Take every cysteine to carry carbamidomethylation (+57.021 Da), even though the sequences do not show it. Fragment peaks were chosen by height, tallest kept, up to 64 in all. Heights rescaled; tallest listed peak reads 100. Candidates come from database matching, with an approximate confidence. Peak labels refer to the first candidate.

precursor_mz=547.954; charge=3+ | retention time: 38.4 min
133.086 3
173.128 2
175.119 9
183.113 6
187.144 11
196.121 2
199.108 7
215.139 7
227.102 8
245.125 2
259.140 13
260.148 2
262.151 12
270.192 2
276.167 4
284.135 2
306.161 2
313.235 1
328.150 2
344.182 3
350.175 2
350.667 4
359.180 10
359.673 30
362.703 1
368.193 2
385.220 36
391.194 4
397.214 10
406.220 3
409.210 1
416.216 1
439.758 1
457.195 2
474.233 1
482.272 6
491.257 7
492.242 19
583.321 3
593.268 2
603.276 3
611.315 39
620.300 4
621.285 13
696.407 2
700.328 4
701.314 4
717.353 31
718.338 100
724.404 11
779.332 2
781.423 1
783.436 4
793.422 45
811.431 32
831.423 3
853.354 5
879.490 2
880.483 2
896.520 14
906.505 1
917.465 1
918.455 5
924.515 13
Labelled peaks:
y1+	175.119
y2+	262.151
y3+	391.194
y4+	492.242
y5+	621.285
y6+	718.338
y6++	359.673
y7+	831.423
y7++	416.216
y8+	918.455
b2+	270.192
b3+	385.220
b4+	482.272
b5+	611.315
b5++	306.161
b6+	724.404
b6++	362.703
b7+	811.431
b7++	406.220
b8+	924.515
y2-NH3+	245.125
y4-H2O+	474.233
y5-H2O+	603.276
y6-H2O+	700.328
y6-NH3+	701.314
y6-H2O++	350.667
b3-NH3+	368.193
b7-H2O+	793.422
b7-H2O++	397.214
b8-H2O+	906.505
a5+	583.321
a6+	696.407
a7+	783.436
a8+	896.520
internal PE-CO	199.108
internal PE	227.102
internal PET	328.150
internal PETQ[+0.9840]	457.195
Rank 1: RLDPELSLPETQ[+0.9840]SR [secure, 99%]
Mods: deamidation on Q12
Formula: C69H116N20O26
Calculated monoisotopic mass: 1640.8370 Da
Intensity explained: 79%
Bond coverage: 12 of 13
Protein's organism: Homo sapiens
Precursor neutral mass: 1640.840 Da
Order taken from the database: R1-L2

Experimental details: The origin of the sample is Homo sapiens. The peptides come from proteins digested with trypsin. Fragmentation: HCD.